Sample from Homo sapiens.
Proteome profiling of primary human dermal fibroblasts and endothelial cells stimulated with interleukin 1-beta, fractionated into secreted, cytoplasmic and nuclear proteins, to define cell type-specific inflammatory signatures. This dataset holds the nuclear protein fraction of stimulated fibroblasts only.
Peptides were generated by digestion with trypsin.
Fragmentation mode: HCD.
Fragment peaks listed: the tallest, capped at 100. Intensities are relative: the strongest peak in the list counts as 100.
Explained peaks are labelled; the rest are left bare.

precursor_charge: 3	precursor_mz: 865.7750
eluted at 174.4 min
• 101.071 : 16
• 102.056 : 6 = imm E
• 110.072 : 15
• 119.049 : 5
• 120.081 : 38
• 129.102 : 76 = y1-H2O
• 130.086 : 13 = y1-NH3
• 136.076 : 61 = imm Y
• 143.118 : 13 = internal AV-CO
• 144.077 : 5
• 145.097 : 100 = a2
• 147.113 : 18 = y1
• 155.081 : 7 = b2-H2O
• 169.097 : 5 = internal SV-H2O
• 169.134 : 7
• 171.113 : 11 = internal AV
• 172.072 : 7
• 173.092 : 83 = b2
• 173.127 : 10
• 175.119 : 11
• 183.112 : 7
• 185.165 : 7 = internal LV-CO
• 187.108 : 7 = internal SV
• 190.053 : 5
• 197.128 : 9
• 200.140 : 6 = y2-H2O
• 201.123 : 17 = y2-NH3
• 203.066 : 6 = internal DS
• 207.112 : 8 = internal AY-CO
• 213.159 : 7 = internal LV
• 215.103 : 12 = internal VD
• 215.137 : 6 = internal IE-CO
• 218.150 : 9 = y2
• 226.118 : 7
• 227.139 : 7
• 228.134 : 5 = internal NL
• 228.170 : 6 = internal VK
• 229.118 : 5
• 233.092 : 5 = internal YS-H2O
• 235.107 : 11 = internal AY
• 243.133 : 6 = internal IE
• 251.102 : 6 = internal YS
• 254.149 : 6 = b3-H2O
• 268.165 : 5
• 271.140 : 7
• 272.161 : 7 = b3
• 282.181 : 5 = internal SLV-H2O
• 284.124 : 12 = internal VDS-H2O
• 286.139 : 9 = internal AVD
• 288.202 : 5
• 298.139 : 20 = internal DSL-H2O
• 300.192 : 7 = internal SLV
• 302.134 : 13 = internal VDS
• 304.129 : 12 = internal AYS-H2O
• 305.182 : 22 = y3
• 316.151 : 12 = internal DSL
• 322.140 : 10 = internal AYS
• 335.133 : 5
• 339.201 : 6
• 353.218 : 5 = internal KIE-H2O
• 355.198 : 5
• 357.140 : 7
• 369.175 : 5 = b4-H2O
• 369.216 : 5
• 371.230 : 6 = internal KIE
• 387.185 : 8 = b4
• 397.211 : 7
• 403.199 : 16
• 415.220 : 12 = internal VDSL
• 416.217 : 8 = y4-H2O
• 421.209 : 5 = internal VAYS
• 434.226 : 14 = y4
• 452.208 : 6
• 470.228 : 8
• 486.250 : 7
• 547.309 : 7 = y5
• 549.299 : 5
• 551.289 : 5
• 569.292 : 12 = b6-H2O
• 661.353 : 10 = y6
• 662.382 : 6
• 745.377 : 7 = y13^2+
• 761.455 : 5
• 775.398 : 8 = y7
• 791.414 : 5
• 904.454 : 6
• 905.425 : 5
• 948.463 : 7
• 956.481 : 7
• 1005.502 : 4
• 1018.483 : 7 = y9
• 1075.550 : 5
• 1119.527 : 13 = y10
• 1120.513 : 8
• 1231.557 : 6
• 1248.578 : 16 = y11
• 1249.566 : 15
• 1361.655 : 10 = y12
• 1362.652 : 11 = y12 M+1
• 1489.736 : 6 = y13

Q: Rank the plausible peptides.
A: TAVDSLVAYSVKIETNENNLESAK (0.99)

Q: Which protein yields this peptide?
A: Cytoskeleton-associated protein 4 (CKAP4, Q07065), residues 555 to 578.

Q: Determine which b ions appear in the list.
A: b2, b3 and b4.

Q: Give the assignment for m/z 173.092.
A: That peak, m/z 173.092, is b2: the first 2 residues (TA), charge 1+.

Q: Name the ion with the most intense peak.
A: The ion a2 gives the peak at m/z 145.097; it corresponds to the first 2 residues (TA), charge 1+, minus CO.